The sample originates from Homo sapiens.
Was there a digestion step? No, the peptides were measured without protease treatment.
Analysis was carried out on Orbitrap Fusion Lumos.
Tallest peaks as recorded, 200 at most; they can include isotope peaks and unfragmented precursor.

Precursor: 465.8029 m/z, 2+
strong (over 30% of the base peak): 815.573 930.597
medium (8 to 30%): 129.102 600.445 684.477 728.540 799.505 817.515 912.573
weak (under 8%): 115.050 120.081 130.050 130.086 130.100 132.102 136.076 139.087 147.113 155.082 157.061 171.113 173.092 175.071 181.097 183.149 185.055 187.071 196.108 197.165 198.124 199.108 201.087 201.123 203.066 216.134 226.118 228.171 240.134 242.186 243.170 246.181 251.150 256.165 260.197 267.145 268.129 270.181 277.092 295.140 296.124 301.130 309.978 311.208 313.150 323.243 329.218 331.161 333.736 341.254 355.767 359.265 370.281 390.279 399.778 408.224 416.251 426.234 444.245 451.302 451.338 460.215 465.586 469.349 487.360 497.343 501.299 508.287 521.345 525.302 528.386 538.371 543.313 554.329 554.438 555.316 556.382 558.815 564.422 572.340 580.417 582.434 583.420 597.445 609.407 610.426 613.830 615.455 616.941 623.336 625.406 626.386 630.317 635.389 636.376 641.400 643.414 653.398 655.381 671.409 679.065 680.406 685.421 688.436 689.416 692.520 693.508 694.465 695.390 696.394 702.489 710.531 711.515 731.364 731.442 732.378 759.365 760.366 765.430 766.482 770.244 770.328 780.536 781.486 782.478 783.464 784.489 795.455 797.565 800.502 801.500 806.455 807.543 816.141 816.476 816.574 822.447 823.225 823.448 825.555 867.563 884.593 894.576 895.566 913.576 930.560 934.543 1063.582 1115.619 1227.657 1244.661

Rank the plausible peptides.
DSKLKVKL, probability 99%

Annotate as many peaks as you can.
y1 132.102, a2 175.071, b2-H2O 185.055, internal SK-H2O 198.124, b2 203.066, internal SK 216.134, internal KV 228.171, y2-H2O 242.186, y2-NH3 243.170, y2 260.197, internal SKL-H2O 311.208, b3-H2O 313.150, internal SKL 329.218, b3 331.161, y3-H2O 341.254, y3 359.265, internal KLK 370.281, y7-NH3^2+ 399.778, a4 416.251, b4-H2O 426.234, b4 444.245, y4-H2O 469.349, y4 487.360, b5-H2O 554.329, b5-NH3 555.316, b5 572.340, y5-NH3 583.420, y5 600.445, a6 643.414, b6-H2O 653.398, b6 671.409, y6-NH3 711.515, y6 728.540, b7-H2O 781.486, b7-NH3 782.478, y7-H2O 797.565, b7 799.505, b7 isotope 800.502, b7 2nd isotope 801.500, y7 815.573, y7 isotope 816.574, p 930.597
Looks chimeric with: RTDSIGEKLGRY/3 at m/z 465.58, with b4 460.215, y4 508.287, b6 630.317, b7 759.365, y6 765.430, y7 822.447